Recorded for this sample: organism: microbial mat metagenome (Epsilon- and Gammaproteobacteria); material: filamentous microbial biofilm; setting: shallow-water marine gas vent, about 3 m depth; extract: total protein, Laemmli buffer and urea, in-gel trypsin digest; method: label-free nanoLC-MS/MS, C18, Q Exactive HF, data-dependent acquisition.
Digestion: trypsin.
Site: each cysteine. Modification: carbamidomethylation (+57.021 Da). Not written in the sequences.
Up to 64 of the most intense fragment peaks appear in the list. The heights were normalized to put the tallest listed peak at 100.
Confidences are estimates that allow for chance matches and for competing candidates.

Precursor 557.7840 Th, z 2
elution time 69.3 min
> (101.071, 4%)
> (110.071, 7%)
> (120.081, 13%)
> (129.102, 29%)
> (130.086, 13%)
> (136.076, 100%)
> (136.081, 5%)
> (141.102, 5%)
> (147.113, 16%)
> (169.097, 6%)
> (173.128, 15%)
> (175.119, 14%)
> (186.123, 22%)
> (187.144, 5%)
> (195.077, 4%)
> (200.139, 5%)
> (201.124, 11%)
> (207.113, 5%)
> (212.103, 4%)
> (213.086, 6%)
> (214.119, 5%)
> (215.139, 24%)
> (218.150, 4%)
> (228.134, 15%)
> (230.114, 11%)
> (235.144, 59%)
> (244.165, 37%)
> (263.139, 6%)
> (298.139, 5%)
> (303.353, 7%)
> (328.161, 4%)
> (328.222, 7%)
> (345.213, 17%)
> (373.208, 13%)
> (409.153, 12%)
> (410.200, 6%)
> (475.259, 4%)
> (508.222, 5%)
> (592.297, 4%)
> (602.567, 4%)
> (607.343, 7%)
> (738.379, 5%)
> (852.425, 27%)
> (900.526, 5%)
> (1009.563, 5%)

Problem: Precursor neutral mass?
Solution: It comes to 1113.553 Da, via (m/z − 1.00728) × 2.

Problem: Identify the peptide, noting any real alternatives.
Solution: YVNMYVTPK
Confidence: confident, 99%

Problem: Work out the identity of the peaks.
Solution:
  136.076 Imm-Y
  235.144 a2
  244.165 y2
  129.102 y1-18
  852.425 y7
  186.123 int. VN-28
  345.213 y3
  147.113 y1
  173.128 int. VT-28
  130.086 y1-17
  409.153 int. NMY
  201.124 int. VT
  607.343 y5
  263.139 b2
  508.222 b4
  214.119 int. VN
  738.379 y6

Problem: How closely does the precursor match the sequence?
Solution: Using the theoretical m/z of 557.7837, one obtains an error of +0.5 ppm.